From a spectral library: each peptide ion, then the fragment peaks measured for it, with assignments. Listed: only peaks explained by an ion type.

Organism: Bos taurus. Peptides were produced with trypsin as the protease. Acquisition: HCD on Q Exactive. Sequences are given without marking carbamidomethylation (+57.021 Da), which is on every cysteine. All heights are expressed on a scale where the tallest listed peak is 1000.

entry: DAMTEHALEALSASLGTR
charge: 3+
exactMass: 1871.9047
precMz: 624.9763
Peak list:
691.373 / 1000 y7
533.304 / 567 y5
1069.462 / 554 b10
604.341 / 432 y6
333.188 / 368 y3
998.424 / 338 b9
173.128 / 337 int(LS-CO)
159.077 / 185 a2
446.273 / 166 y4
804.460 / 146 y8
869.379 / 145 b8
756.297 / 141 b7
201.123 / 138 int(LS)
187.071 / 113 b2
535.234 / 111 b10²⁺
175.119 / 108 y1
673.365 / 96 y7-H2O
499.717 / 92 b9²⁺
875.494 / 88 y9
1004.528 / 58 y10
1182.545 / 55 b11
769.401 / 47 y15-H2O²⁺
526.232 / 47 b10-H2O²⁺
END
Confidence: firm, 99%